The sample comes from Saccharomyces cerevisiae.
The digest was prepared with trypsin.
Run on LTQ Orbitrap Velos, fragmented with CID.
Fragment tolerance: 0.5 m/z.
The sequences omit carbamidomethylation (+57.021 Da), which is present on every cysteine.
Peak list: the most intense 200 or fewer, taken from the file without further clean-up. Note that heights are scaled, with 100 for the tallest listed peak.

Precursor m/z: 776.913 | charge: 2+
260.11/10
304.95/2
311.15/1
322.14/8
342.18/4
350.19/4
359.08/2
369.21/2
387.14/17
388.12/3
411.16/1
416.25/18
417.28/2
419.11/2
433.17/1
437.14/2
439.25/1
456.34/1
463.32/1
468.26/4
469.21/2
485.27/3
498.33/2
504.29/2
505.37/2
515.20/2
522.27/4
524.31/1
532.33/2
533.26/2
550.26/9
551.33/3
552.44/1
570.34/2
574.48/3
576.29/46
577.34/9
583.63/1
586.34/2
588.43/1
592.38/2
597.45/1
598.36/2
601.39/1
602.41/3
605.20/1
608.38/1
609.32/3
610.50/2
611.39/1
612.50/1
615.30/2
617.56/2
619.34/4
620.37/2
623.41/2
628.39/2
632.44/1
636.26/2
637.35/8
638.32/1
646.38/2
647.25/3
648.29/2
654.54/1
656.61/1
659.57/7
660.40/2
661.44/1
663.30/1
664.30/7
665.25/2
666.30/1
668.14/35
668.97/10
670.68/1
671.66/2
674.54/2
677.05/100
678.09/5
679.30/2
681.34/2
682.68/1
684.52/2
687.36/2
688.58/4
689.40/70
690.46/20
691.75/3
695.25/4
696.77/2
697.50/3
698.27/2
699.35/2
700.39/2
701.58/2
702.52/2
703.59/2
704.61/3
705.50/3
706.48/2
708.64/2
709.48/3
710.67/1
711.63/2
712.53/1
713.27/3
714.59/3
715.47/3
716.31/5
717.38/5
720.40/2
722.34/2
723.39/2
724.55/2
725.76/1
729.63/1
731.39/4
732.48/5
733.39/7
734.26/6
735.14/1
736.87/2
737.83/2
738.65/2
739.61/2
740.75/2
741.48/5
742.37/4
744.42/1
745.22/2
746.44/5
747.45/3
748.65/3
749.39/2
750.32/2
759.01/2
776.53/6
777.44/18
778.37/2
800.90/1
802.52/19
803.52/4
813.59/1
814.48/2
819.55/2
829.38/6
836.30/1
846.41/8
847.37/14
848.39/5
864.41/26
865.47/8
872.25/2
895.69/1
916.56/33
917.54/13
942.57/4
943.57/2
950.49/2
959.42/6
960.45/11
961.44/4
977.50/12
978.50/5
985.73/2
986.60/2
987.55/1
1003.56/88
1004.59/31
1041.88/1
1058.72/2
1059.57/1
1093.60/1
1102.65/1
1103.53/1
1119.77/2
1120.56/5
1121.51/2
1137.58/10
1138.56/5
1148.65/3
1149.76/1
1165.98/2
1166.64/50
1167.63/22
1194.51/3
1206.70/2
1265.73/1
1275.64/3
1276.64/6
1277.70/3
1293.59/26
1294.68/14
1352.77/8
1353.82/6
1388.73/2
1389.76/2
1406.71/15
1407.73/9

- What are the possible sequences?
  SLWYSNILCGVLK
ID confidence: 99%

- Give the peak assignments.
  y2: 260.11
y4: 416.25
y5: 576.29
y6: 689.40
y7: 802.52
y8: 916.56
y9: 1003.56
y10: 1166.64
y11: 1352.77
y11++: 677.05
b3: 387.14
b4: 550.26
b5: 637.35
b7: 864.41
b8: 977.50
b9: 1137.58
b10: 1194.51
b11: 1293.59
b12: 1406.71
y10-H2O: 1148.65
b5-H2O: 619.34
b7-H2O: 846.41
b7-NH3: 847.37
b8-H2O: 959.42
b8-NH3: 960.45
b9-NH3: 1120.56
b11-H2O: 1275.64
b11-NH3: 1276.64
b12-H2O: 1388.73
a4: 522.27
a5: 609.32
a6: 723.39
b3 13C: 388.12
y4 13C: 417.28
b4 13C: 551.33
y5 13C: 577.34
b5-H2O 13C: 620.37
b5 13C: 638.32
y6 13C: 690.46
y7 13C: 803.52
b7-NH3 13C: 848.39
b7 13C: 865.47
y8 13C: 917.54
b8-NH3 13C: 961.44
b8 13C: 978.50
y9 13C: 1004.59
b9-NH3 13C: 1121.51
b9 13C: 1138.56
y10-H2O 13C: 1149.76
y10 13C: 1167.63
b11-NH3 13C: 1277.70
b11 13C: 1294.68
y11 13C: 1353.82
b12 13C: 1407.73

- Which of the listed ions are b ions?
  b3, b4, b5, b7, b8, b9, b10, b11 and b12.